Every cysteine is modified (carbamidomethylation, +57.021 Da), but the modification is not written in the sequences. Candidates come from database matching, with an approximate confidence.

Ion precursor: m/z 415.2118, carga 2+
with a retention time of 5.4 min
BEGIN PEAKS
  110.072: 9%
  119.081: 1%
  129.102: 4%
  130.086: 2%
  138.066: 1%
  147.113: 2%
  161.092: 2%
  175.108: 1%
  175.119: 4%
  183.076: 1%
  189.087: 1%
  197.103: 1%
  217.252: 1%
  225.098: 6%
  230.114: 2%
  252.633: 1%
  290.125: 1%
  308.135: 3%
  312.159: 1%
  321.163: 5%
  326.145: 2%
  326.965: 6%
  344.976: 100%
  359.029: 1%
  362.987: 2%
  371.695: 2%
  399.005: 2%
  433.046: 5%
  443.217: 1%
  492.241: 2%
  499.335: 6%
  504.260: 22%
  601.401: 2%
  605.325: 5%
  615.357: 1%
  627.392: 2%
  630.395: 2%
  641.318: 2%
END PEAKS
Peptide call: SHLESTR
Confidence: probable, 90%
PTMs: none
Bond coverage: 4 of 6
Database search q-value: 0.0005
Species: Phaffia rhodozyma
Neutral mass: 828.409 Da
Assigned peaks:
110.072  imm. H
175.119  y1+
197.103  a2+
225.098  b2+
371.695  y6++
492.241  y4+
605.325  y5+

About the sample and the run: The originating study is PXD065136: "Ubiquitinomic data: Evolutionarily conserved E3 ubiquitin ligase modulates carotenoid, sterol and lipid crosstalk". The sample is from Phaffia rhodozyma. Experimental condition: strain: CBS 6938; material: cells; time: 12 h culture; extract: K-ε-GG ubiquitin remnant peptide enrichment. Peptides were produced with trypsin as the protease. Fragmentation by HCD; spectra measured on Q Exactive HF-X.